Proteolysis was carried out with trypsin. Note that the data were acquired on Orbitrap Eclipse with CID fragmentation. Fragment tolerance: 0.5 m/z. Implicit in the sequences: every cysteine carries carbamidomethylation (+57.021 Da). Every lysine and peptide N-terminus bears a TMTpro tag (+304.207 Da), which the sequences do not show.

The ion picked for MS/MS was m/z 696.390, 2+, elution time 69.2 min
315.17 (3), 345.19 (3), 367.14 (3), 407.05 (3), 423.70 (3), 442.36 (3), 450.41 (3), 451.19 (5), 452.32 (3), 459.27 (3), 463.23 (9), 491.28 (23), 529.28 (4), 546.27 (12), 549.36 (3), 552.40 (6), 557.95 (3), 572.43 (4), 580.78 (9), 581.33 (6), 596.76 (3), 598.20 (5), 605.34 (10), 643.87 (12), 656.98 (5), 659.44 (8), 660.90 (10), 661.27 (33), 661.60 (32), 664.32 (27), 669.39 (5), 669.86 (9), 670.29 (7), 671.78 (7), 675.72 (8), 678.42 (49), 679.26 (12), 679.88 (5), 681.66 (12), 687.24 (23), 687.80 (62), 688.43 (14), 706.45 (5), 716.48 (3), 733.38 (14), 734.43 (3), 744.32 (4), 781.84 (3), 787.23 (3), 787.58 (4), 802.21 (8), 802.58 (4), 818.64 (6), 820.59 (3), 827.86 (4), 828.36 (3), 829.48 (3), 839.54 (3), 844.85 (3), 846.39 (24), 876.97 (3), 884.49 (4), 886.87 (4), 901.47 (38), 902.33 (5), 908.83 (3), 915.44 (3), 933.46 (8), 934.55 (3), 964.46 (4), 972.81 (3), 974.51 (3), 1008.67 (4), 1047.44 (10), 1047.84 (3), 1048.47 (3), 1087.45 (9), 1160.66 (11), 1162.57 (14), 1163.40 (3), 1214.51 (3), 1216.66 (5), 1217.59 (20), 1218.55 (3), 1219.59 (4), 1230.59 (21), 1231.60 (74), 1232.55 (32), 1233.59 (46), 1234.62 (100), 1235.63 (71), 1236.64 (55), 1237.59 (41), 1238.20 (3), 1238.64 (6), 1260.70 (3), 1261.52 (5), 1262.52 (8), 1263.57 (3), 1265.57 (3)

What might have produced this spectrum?
WNQISNLGR
ID confidence: confident

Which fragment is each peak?
345.19 [y3], 459.27 [y4], 463.23 [a1], 491.28 [b1], 529.28 [y5-NH3], 546.27 [y5], 605.34 [b2], 659.44 [y6], 687.80 [parent-H2O 2+], 733.38 [b3], 734.43 [b3 13C], 828.36 [b4-H2O], 846.39 [b4], 884.49 [y8-NH3], 901.47 [y8], 902.33 [y8 13C], 915.44 [b5-H2O], 933.46 [b5], 934.55 [b5 13C], 1047.44 [b6], 1160.66 [b7], 1217.59 [b8], 1218.55 [b8 13C]

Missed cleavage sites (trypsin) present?
No, none.